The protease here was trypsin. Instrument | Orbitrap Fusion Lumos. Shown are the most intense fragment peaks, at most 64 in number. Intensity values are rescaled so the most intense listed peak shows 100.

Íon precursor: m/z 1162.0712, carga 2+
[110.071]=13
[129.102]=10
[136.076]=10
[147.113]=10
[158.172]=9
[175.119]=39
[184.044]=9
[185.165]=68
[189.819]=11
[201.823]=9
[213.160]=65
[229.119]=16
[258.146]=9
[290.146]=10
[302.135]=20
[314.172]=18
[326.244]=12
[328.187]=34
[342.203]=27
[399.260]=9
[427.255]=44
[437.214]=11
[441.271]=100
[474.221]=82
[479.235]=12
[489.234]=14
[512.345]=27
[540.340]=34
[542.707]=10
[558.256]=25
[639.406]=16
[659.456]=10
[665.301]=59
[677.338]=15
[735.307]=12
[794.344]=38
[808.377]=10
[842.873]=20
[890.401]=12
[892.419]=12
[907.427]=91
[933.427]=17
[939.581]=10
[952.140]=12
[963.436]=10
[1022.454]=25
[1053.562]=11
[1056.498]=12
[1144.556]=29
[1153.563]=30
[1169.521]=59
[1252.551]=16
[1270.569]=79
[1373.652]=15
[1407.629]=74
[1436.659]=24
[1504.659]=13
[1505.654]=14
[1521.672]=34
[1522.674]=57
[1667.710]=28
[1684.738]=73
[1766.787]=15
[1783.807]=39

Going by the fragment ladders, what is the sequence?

A precursor at m/z 1162.0712 with charge 2+ means a neutral mass of 2322.128 Da.

Series: y; read from: C-terminus; start: water plus a proton (19.018):
y1 175.119: +156.101 = R
y2 290.146: +115.027 = D
y3 437.214: +147.068 = F
y ion 665.301: +228.087 = possibly M + P, or N + N
y ion 794.344: +129.043 = E
y ion 907.427: +113.083 = L/I
y ion 1022.454: +115.027 = D
y ion 1169.521: +147.067 = F
y ion 1270.569: +101.048 = T
y ion 1407.629: +137.060 = H
y ion 1521.672: +114.043 = N
y ion 1684.738: +163.066 = Y
y ion 1783.807: +99.069 = V
Between the last y ion and the whole peptide (MH+): 539.33 = a gap of unknown composition

b series, read from the N-terminus, starting from a proton (1.007):
b2 213.160: +212.153 = possibly L/I + V
b3 326.244: +113.084 = L/I
b4 441.271: +115.027 = D
b5 540.340: +99.069 = V
b6 639.406: +99.066 = V

That gives <gap 212.153>LDVVYNHTFDLE<gap 228.087>FDR; these steps do not settle the rest. L = Leu or Ile.

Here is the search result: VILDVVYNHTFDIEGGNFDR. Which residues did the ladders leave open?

VI weighs 212.152, for the gap of 212.153.
GGN weighs 228.086, for the gap of 228.087.
Peptide mass: 2322.128 Da (calculated).

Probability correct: 0.99
Peak labels: 110.07 imm H; 136.08 imm Y; 175.12 y1; 185.17 a2; 213.16 b2; 229.12 internal LD; 290.15 y2; 314.17 internal DVV; 326.24 b3; 328.19 internal LDV; 342.20 internal ILD; 427.26 internal LDVV; 437.21 y3; 441.27 b4; 512.35 a5; 540.34 b5; 639.41 b6; 665.30 y6; 794.34 y7; 842.87 y14^2; 890.40 y8-NH3; 907.43 y8; 933.43 y16-NH3^2; 1022.45 y9; 1153.56 parent-NH3^2; 1169.52 y10; 1252.55 y11-H2O; 1270.57 y11; 1407.63 y12; 1504.66 y13-NH3; 1505.65 y13-NH3+i; 1521.67 y13; 1522.67 y13+i; 1667.71 y14-NH3; 1684.74 y14; 1766.79 y15-NH3; 1783.81 y15